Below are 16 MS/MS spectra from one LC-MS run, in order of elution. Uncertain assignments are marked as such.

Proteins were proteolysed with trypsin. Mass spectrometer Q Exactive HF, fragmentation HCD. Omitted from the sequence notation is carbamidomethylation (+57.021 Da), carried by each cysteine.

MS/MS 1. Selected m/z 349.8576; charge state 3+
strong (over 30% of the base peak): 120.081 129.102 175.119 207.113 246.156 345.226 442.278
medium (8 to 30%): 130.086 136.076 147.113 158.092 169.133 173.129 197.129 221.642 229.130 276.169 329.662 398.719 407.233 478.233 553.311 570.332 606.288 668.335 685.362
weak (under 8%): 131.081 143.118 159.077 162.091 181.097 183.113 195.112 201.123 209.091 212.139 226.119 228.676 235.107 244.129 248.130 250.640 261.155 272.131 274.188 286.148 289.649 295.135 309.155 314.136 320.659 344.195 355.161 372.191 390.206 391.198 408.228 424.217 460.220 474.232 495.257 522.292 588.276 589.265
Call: SFKDQPVAR
Match confidence: secure, 99%
What each peak is:
- 120.081: imm F
- 158.092: y(1)-NH3
- 169.133: int. PV-CO
- 175.119: y(1)
- 197.129: int. PV
- 207.113: a(2)
- 221.642: y(4)++
- 226.119: int. QP
- 229.130: y(2)-NH3
- 235.107: b(2)
- 244.129: int. KD
- 246.156: y(2)
- 276.169: int. FK
- 295.135: b(5)-NH3++
- 345.226: y(3)
- 391.198: int. FKD
- 398.719: y(7)-NH3++
- 407.233: y(7)++
- 442.278: y(4)
- 460.220: b(4)-H2O
- 478.233: b(4)
- 553.311: y(5)-NH3
- 570.332: y(5)
- 588.276: b(5)-H2O
- 589.265: b(5)-NH3
- 606.288: b(5)
- 668.335: y(6)-NH3
- 685.362: y(6)

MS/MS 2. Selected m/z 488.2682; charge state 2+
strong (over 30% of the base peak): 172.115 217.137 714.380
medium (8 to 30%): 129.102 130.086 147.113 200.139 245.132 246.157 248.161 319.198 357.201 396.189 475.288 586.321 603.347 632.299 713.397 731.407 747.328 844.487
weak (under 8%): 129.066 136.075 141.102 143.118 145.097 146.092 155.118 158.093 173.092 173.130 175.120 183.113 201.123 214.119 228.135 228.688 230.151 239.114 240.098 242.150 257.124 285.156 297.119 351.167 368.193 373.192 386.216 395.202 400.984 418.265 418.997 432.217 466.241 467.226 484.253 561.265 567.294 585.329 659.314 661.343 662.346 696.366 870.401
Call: MIQQGVATK
Match confidence: secure, 99%
What each peak is:
- 129.102: y(1)-H2O
- 130.086: y(1)-NH3
- 145.097: int. AT-CO
- 147.113: y(1)
- 173.092: int. AT
- 201.123: y(4)-NH3++
- 217.137: a(2)
- 228.135: int. GVA
- 230.151: y(2)-H2O
- 242.150: int. IQ
- 245.132: b(2)
- 248.161: y(2)
- 257.124: int. QQ
- 285.156: int. QGV
- 319.198: y(3)
- 357.201: y(7)-H2O++
- 373.192: b(3)
- 418.265: y(4)
- 475.288: y(5)
- 586.321: y(6)-NH3
- 603.347: y(6)
- 713.397: y(7)-H2O
- 714.380: y(7)-NH3
- 731.407: y(7)
- 844.487: y(8)

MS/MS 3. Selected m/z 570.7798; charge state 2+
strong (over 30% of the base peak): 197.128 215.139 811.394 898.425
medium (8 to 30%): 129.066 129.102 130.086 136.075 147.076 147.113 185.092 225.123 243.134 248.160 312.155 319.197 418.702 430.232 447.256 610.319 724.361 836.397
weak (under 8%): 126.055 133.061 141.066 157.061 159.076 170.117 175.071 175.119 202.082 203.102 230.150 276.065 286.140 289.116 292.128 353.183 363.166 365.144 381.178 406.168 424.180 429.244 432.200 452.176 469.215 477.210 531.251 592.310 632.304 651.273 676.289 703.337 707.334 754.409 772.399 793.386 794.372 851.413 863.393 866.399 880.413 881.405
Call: ELSSNYQATK
Match confidence: secure, 99%
What each peak is:
- 129.102: y(1)-H2O
- 130.086: y(1)-NH3
- 136.075: imm Y
- 147.076: int. SS-CO
- 147.113: y(1)
- 157.061: int. SS-H2O
- 175.071: int. SS
- 202.082: int. SN
- 215.139: a(2)
- 225.123: b(2)-H2O
- 230.150: y(2)-H2O
- 243.134: b(2)
- 248.160: y(2)
- 289.116: int. SSN
- 292.128: int. YQ
- 312.155: b(3)-H2O
- 319.197: y(3)
- 363.166: int. YQA
- 365.144: int. SNY
- 429.244: y(4)-H2O
- 430.232: y(4)-NH3
- 447.256: y(4)
- 452.176: int. SSNY
- 477.210: int. NYQA
- 592.310: y(5)-H2O
- 610.319: y(5)
- 676.289: b(6)-H2O
- 707.334: y(6)-NH3
- 724.361: y(6)
- 793.386: y(7)-H2O
- 794.372: y(7)-NH3
- 811.394: y(7)
- 880.413: y(8)-H2O
- 881.405: y(8)-NH3
- 898.425: y(8)

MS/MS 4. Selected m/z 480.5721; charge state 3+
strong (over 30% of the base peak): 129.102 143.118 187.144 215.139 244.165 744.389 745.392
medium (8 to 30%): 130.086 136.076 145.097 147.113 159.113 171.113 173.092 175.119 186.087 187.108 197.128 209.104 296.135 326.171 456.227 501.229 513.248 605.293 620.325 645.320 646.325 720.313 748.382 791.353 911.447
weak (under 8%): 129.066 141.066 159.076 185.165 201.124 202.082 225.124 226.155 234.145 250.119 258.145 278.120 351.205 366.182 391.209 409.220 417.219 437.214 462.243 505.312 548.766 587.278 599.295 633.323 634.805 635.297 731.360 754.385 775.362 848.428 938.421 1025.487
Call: ELTANYQDTKEK
Match confidence: secure, 99%
What each peak is:
- 129.102: y(1)-H2O
- 130.086: y(1)-NH3
- 136.076: imm Y
- 147.113: y(1)
- 215.139: a(2)
- 225.124: b(2)-H2O
- 258.145: y(2)-H2O
- 326.171: b(3)-H2O
- 366.182: y(6)-NH3++
- 456.227: y(7)++
- 513.248: y(8)++
- 548.766: y(9)++
- 599.295: y(10)++
- 620.325: y(5)
- 731.360: y(6)-NH3
- 748.382: y(6)
- 911.447: y(7)
- 1025.487: y(8)

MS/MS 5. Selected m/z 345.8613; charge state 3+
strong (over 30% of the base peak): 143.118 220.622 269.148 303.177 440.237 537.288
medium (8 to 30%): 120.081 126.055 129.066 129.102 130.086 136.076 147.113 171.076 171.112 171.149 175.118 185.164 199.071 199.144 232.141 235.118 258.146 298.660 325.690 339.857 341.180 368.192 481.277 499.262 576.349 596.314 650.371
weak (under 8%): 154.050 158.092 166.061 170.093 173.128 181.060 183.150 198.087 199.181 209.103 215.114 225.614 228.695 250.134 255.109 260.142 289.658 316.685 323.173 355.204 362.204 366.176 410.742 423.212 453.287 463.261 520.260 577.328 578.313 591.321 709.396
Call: QSGILPHAGR
Match confidence: secure, 98%
What each peak is:
- 129.066: int. AG
- 143.118: int. GI-CO
- 158.092: y(1)-NH3
- 171.112: int. GI
- 175.118: y(1)
- 198.087: b(2)-H2O
- 199.071: b(2)-NH3
- 209.103: int. HA
- 215.114: y(2)-NH3
- 220.622: y(4)++
- 232.141: y(2)
- 235.118: int. PH
- 255.109: b(3)-H2O
- 258.146: int. SGI
- 269.148: y(5)++
- 303.177: y(3)
- 325.690: y(6)++
- 339.857: precursor-H2O+++
- 368.192: b(4)-H2O
- 410.742: y(8)++
- 423.212: y(4)-NH3
- 440.237: y(4)
- 481.277: b(5)-H2O
- 520.260: y(5)-NH3
- 537.288: y(5)
- 650.371: y(6)

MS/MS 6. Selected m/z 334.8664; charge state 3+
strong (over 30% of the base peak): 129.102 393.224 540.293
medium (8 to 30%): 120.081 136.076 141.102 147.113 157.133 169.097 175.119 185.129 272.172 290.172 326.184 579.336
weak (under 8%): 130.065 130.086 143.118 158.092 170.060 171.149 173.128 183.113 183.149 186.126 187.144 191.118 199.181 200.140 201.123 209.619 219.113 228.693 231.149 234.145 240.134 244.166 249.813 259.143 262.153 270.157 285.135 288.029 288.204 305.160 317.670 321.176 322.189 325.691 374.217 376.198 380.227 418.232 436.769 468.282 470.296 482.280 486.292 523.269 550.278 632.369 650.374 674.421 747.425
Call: LAAPAPGHLR
Match confidence: secure, 98%
What each peak is:
- 157.133: a(2)
- 158.092: y(1)-NH3
- 175.119: y(1)
- 185.129: b(2)
- 240.134: int. AAP
- 249.813: y(7)+++
- 288.204: y(2)
- 290.172: y(5)++
- 325.691: y(6)++
- 374.217: y(7)++
- 482.280: y(4)
- 579.336: y(5)
- 650.374: y(6)
- 747.425: y(7)

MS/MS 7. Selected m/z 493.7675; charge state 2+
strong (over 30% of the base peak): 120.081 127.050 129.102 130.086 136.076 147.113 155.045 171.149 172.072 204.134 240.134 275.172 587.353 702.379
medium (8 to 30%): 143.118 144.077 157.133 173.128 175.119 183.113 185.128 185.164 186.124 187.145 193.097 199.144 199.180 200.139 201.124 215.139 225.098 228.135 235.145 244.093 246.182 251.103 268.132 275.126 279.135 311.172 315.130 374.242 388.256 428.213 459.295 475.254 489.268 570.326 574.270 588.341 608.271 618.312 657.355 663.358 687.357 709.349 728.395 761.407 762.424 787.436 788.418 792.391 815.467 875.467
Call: GNLDQAIAGK
Match confidence: secure, 99%
What each peak is:
- 129.102: y(1)-H2O
- 130.086: y(1)-NH3
- 144.077: a(2)
- 147.113: y(1)
- 155.045: b(2)-NH3
- 172.072: b(2)
- 186.124: y(2)-H2O
- 204.134: y(2)
- 268.132: b(3)-NH3
- 275.172: y(3)
- 315.130: int. DQA
- 388.256: y(4)
- 428.213: int. LDQA
- 459.295: y(5)
- 570.326: y(6)-NH3
- 587.353: y(6)
- 702.379: y(7)
- 815.467: y(8)

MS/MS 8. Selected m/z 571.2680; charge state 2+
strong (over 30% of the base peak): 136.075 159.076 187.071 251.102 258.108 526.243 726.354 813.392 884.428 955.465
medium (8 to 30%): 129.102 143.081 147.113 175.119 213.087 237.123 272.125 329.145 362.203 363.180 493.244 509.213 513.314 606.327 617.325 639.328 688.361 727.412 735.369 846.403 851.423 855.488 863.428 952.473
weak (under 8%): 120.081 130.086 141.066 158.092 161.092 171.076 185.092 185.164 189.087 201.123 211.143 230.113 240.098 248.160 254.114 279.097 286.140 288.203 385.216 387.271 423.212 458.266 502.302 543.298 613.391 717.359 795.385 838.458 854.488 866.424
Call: DAAASSIYGMR
Match confidence: secure, 99%
What each peak is:
- 136.075: imm Y
- 143.081: int. AA
- 158.092: y(1)-NH3
- 159.076: a(2)
- 175.119: y(1)
- 187.071: b(2)
- 201.123: int. SI
- 230.113: a(3)
- 240.098: b(3)-H2O
- 258.108: b(3)
- 329.145: b(4)
- 363.180: y(3)
- 509.213: y(4)-NH3
- 526.243: y(4)
- 639.328: y(5)
- 726.354: y(6)
- 795.385: y(7)-H2O
- 813.392: y(7)
- 866.424: y(8)-H2O
- 884.428: y(8)
- 955.465: y(9)

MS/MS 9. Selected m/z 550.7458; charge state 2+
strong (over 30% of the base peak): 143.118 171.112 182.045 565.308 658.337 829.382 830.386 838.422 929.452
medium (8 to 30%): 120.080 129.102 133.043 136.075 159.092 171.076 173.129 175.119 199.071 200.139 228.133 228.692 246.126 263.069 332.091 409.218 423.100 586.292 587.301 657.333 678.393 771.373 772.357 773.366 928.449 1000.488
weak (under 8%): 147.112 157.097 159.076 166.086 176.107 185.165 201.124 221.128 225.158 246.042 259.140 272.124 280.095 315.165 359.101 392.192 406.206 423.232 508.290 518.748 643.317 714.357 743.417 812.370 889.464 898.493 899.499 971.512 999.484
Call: DM[+15.9949]CIGVFSR
Match confidence: probable, 95%
What each peak is:
- 120.080: imm F
- 133.043: imm C(cam)
- 175.119: y(1)
- 199.071: b(2)-CH4SO
- 263.069: b(2)
- 359.101: b(3)-CH4SO
- 392.192: y(3)-NH3
- 409.218: y(3)
- 423.100: b(3)
- 508.290: y(4)
- 518.748: precursor-CH4SO++
- 565.308: y(5)
- 678.393: y(6)
- 838.422: y(7)

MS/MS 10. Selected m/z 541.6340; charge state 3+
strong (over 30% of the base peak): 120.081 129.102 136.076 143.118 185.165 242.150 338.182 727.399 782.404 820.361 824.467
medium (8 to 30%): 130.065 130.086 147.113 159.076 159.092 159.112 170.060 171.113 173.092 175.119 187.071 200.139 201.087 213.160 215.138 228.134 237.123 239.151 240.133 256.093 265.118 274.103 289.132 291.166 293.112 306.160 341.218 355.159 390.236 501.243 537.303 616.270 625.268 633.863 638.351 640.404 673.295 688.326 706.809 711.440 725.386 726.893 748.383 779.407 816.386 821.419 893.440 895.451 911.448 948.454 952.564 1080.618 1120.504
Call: AVGESVQKPLLYYR
Match confidence: secure, 98%
What each peak is:
- 136.076: imm Y
- 143.118: a(2)
- 171.113: b(2)
- 175.119: y(1)
- 200.139: a(3)
- 228.134: b(3)
- 256.093: int. GES-H2O
- 274.103: int. GES
- 338.182: y(2)
- 390.236: int. LLY
- 501.243: y(3)
- 633.863: y(10)++
- 726.893: y(12)++
- 727.399: y(12)++ iso1
- 782.404: b(8)-NH3
- 824.467: y(6)
- 952.564: y(7)
- 1080.618: y(8)
Probable co-eluting peptide: LVYEGDKFGYDYR/3 at m/z 542.26, with b(2) 213.160, y(4) 616.270, y(5) 673.295, y(6) 820.361, y(7) 948.454, y(9) 1120.504

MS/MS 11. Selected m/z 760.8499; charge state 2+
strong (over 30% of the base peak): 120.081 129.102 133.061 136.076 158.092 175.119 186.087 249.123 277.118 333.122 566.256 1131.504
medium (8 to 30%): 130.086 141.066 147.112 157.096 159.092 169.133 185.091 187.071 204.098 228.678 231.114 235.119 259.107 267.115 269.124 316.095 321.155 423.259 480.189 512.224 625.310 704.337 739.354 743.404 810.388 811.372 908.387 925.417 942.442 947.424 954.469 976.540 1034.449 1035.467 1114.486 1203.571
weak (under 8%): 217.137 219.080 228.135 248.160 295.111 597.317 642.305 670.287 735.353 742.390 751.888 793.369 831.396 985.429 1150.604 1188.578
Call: no peptide assigned

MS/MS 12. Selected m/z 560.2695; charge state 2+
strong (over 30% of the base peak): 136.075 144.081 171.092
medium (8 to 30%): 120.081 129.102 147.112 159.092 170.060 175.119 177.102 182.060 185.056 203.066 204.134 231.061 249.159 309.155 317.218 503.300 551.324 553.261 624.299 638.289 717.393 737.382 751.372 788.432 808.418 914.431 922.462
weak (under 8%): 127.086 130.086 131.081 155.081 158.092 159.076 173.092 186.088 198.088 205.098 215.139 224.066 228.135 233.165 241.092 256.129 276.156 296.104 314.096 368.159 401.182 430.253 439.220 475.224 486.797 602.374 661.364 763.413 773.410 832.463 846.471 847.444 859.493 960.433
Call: no peptide assigned

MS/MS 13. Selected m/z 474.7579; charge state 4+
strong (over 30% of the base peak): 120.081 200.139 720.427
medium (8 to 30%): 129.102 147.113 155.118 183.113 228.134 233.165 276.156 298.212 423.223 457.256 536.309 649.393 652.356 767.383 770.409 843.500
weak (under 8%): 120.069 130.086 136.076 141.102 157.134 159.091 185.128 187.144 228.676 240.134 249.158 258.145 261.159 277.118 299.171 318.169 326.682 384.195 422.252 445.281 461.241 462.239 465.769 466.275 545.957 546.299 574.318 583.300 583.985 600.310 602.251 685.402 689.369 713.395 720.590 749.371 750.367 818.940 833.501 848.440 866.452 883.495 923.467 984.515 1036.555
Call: FLNDRLTLGVDWYRK
Match confidence: secure, 98%
What each peak is:
- 120.081: imm F
- 129.102: y(1)-H2O
- 130.086: y(1)-NH3
- 136.076: imm Y
- 147.113: y(1)
- 159.091: imm W
- 233.165: a(2)
- 261.159: b(2)
- 318.169: y(4)-NH3++
- 326.682: y(4)++
- 384.195: y(5)++
- 462.239: y(7)++
- 466.275: y(3)
- 545.957: y(13)+++
- 652.356: y(4)
- 749.371: y(5)-H2O
- 767.383: y(5)
- 848.440: y(6)-H2O
- 866.452: y(6)
- 923.467: y(7)
- 1036.555: y(8)

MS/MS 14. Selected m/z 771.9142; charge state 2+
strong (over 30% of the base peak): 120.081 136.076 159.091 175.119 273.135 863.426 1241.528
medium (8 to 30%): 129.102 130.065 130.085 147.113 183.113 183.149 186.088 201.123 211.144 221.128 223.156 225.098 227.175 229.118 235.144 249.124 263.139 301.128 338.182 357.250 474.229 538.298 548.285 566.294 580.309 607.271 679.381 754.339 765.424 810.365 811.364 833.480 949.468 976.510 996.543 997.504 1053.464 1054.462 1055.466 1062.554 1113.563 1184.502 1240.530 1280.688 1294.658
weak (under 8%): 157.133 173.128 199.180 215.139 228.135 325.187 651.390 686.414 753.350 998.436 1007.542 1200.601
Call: VYANVYFSIEPIK
Match confidence: probable, 85%
What each peak is:
- 120.081: imm F
- 129.102: y(1)-H2O
- 130.085: y(1)-NH3
- 136.076: imm Y
- 147.113: y(1)
- 235.144: a(2)
- 263.139: b(2)
- 357.250: y(3)
- 686.414: y(6)
- 833.480: y(7)
- 996.543: y(8)
- 1280.688: y(11)

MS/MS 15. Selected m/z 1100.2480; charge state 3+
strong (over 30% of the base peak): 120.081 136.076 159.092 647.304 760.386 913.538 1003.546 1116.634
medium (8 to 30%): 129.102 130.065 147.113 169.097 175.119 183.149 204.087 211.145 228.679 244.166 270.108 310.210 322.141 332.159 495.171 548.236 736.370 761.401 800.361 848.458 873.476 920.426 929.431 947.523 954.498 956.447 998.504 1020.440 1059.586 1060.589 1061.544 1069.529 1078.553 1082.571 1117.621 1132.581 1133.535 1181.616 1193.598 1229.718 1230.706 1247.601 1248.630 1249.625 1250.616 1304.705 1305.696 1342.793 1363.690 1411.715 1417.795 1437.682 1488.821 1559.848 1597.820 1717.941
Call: SSFVADKIVMDGLTYDDVLLIPAYSEVLPK
Match confidence: probable, 90%
What each peak is:
- 120.081: imm F
- 129.102: y(1)-H2O
- 136.076: imm Y
- 147.113: y(1)
- 169.097: int. PA
- 183.149: int. IP-CO
- 211.145: int. IP
- 244.166: y(2)
- 310.210: int. VLP
- 322.141: b(3)
- 332.159: int. PAY
- 495.171: int. TYDD
- 548.236: int. PAYSE
- 647.304: int. PAYSEV
- 848.458: b(8)
- 920.426: b(17)-H2O++
- 929.431: b(17)++
- 947.523: b(9)
- 1003.546: y(9)
- 1061.544: b(10)-NH3
- 1078.553: b(10)
- 1116.634: y(10)
- 1193.598: b(11)
- 1229.718: y(11)
- 1250.616: b(12)
- 1342.793: y(12)
- 1363.690: b(13)
- 1597.820: y(29)-NH3++

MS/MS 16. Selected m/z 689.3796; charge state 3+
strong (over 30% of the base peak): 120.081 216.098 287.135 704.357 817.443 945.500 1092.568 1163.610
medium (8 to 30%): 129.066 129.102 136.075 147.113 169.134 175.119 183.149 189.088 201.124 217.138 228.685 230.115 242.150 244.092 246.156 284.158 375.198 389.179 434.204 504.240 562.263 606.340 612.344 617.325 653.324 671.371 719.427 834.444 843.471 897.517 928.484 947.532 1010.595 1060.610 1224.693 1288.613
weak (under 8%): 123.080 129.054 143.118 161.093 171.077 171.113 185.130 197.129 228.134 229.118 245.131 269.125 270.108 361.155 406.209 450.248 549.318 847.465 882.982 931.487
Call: STIADYLNKLIDIGVAGFR
Match confidence: secure, 99%
What each peak is:
- 120.081: imm F
- 136.075: imm Y
- 161.093: a(2)
- 171.077: b(2)-H2O
- 175.119: y(1)
- 189.088: b(2)
- 284.158: b(3)-H2O
- 450.248: y(4)
- 549.318: y(5)
- 606.340: y(6)
- 719.427: y(7)
- 834.444: y(8)
- 847.465: y(15)++
- 882.982: y(16)++
- 947.532: y(9)
- 1060.610: y(10)